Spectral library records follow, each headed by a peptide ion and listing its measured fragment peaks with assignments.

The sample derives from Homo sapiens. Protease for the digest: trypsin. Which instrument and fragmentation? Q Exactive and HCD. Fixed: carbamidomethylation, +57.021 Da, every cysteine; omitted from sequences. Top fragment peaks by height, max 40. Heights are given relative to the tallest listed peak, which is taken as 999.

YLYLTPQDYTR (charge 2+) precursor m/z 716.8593
101.07 = 19 <immonium Q>
110.07 = 28
119.05 = 27
120.08 = 53
129.10 = 23
136.08 = 999 <immonium Y>
175.12 = 79 <y1>
215.14 = 52 <internal-LT>
226.12 = 22 <internal-PQ>
249.16 = 978 <a2>
265.12 = 34 <internal-YT>
276.17 = 20 <y2>
277.15 = 802 <b2>
333.18 = 26
341.15 = 33 <internal-PQD>
360.19 = 108 <internal-YLT-H2O>
378.20 = 138 <internal-YLT>
390.19 = 106 <y6(2+)>
390.24 = 24 <internal-LYL>
395.20 = 79
431.71 = 57 <y7-H2O(2+)>
439.23 = 153 <y3>
440.22 = 224 <b3>
440.71 = 42 <y7(2+)>
473.28 = 17
488.25 = 18 <y8-H2O(2+)>
496.24 = 23
523.26 = 25
554.26 = 46 <y4>
569.78 = 25 <y9-H2O(2+)>
682.31 = 39 <y5>
762.34 = 35 <y6-NH3>
779.37 = 799 <y6>
836.39 = 97
863.39 = 17 <y7-NH3>
880.42 = 399 <y7>
975.49 = 26 <y8-H2O>
993.50 = 256 <y8>
1138.55 = 19 <y9-H2O>
1156.56 = 271 <y9>
Confidence: 99%

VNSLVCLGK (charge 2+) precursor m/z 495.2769
70.07 = 73
72.08 = 999 <immonium V>
74.06 = 99
84.05 = 46
84.08 = 112 <immonium K-NH3>
86.10 = 299 <immonium L/I>
87.06 = 79 <immonium N>
110.07 = 165
115.05 = 37
120.08 = 236
127.09 = 33
129.10 = 142 <y1-H2O>
130.07 = 37
130.09 = 53 <y1-NH3>
133.04 = 38 <immonium C(cam)>
143.12 = 37
147.11 = 82 <y1>
157.06 = 48
159.09 = 62
169.10 = 136
173.13 = 61 <internal-SL-CO>
186.12 = 79 <a2>
197.09 = 162 <b2-NH3>
201.12 = 78 <internal-SL>
202.08 = 62 <internal-NS>
204.13 = 108 <y2>
214.12 = 231 <b2>
260.11 = 39 <internal-VC>
283.14 = 91 <b3-H2O>
301.15 = 59 <b3>
317.22 = 84 <y3>
369.21 = 125
436.74 = 40 <y8-H2O(2+)>
441.27 = 42
477.25 = 161 <y4>
514.80 = 40
576.32 = 215 <y5>
689.40 = 40 <y6>
776.43 = 149 <y7>
890.48 = 53 <y8>
Confidence: 99%